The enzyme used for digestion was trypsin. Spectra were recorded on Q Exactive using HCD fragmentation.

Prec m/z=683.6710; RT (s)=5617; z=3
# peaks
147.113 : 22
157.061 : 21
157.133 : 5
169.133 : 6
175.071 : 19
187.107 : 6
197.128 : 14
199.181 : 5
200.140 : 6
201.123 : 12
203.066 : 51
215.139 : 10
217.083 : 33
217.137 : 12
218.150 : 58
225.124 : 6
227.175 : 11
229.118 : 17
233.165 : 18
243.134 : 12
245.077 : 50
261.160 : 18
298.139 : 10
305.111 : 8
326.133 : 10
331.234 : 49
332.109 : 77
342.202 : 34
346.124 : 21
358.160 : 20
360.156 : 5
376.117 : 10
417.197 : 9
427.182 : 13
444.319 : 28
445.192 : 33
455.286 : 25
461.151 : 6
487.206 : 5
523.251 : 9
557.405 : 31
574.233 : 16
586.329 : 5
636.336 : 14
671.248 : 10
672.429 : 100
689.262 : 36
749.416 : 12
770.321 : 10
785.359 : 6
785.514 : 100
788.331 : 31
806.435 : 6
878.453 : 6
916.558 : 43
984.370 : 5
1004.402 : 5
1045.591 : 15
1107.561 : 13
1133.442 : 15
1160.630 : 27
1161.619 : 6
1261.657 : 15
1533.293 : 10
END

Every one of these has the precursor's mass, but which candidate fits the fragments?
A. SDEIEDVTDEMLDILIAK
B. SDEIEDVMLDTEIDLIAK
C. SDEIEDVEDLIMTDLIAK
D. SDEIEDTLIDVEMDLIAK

SDEIEDVTDEMLDILIAK, candidate A. Matched b and y fragment ions: 19 for A, 12 for B, 11 for C and 9 for D.

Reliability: confident, 99%
Assigned peaks: 147.11 y(1), 175.07 a(2), 199.18 internal IL-28, 200.14 y(2)-18, 201.12 y(2)-17, 203.07 b(2), 215.14 internal EI-28, 217.08 internal TD, 218.15 y(2), 225.12 internal EI-18, 227.18 internal IL, 229.12 internal LD, 243.13 internal EI, 245.08 internal DE, 331.23 y(3), 332.11 b(3), 342.20 internal LDI, 346.12 internal TDE, 358.16 internal DEI, 360.16 internal MLD, 376.12 internal DEM, 417.20 a(4), 427.18 b(4)-18, 444.32 y(4), 445.19 b(4), 455.29 internal LDIL, 487.21 internal DEIE, 557.41 y(5), 574.23 b(5), 671.25 b(6)-18, 672.43 y(6), 689.26 b(6), 770.32 b(7)-18, 785.51 y(7), 788.33 b(7), 916.56 y(8), 1004.40 b(9), 1045.59 y(9), 1133.44 b(10), 1160.63 y(10), 1261.66 y(11)